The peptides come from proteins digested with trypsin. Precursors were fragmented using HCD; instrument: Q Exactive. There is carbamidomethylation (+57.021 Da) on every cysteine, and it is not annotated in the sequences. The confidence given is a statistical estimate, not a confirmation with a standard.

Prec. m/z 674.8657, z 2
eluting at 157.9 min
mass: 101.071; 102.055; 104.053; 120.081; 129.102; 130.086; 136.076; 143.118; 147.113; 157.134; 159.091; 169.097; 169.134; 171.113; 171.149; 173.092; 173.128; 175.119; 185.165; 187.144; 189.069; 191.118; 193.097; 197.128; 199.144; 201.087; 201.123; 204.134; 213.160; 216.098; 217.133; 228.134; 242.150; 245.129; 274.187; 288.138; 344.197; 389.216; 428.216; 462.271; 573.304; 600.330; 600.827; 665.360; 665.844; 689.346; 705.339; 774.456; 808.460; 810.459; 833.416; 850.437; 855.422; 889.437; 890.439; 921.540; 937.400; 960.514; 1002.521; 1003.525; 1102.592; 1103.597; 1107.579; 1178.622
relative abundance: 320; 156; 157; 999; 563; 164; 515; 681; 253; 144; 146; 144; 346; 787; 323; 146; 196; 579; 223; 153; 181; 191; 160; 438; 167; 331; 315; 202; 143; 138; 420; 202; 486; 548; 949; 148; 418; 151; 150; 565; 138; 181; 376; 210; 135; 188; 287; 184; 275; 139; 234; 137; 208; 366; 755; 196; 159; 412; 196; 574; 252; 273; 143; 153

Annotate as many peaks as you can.
147.113 [y1 +K], 462.271 [y4 +PAF], 774.456 [y7 +ALQ], 960.514 [y9 +GE], 1107.579 [y10 +F], 1178.622 [y11 +A], 171.113 [b2 +AV], 242.150 [b3 +A], 389.216 [b4 +F], 129.102 [y1-H2O], 130.086 [y1-NH3], 573.304 [y5-NH3], 143.118 [a2], 101.071 [immonium Q], 102.055 [immonium E], 120.081 [immonium F]

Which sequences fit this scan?
#1 AVAFGEALQPAFK (0.99)